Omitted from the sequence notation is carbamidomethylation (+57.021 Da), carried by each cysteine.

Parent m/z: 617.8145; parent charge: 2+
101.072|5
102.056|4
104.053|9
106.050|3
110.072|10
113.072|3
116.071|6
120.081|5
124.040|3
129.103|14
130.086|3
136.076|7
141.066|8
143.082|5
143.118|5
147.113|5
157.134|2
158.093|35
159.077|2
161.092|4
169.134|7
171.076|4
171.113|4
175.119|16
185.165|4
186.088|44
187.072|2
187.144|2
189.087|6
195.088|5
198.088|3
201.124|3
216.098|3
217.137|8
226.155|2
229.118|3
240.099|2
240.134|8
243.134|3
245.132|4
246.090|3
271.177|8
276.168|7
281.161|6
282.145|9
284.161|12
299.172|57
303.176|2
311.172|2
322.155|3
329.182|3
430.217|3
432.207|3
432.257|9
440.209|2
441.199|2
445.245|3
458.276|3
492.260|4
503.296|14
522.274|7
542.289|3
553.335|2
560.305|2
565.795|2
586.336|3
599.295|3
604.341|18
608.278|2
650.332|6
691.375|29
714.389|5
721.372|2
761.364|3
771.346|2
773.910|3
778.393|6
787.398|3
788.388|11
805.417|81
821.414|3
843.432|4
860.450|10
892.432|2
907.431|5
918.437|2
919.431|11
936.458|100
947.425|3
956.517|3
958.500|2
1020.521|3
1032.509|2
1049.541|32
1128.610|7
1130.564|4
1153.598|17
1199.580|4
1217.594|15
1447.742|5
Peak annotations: 104.053: imm. M | 158.093: a2 | 161.092: int(ST-CO) | 171.076: int(ST-H2O) | 175.119: y1 | 186.088: b2 | 189.087: int(ST) | 201.124: int(VT) | 217.137: int(LM-CO) | 245.132: int(LM) | 246.090: int(MN) | 271.177: a3 | 276.168: y2 | 281.161: b3-H2O | 282.145: b3-NH3 | 299.172: b3 | 329.182: int(TAGV) | 430.217: b4 | 432.257: y4 | 503.296: y5 | 586.336: y6-H2O | 604.341: y6 | 691.375: y7 | 788.388: y8-NH3 | 805.417: y8 | 919.431: y9-NH3 | 936.458: y9 | 1032.509: y10-NH3 | 1049.541: y10
Peptide: NALMNSTAGVTR 0.99
Chemical formula: C49H87N17O18S
Bond coverage: 9 of 11
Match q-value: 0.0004

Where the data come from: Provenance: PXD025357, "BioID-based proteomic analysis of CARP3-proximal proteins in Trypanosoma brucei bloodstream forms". The origin of the sample is Trypanosoma brucei. Recorded for this sample: material: cells; time: bloodstream form. The enzyme used for digestion was trypsin. MS instrument: Q Exactive. Multiply charged fragments may be listed at their singly charged m/z, since the data were charge-deconvoluted.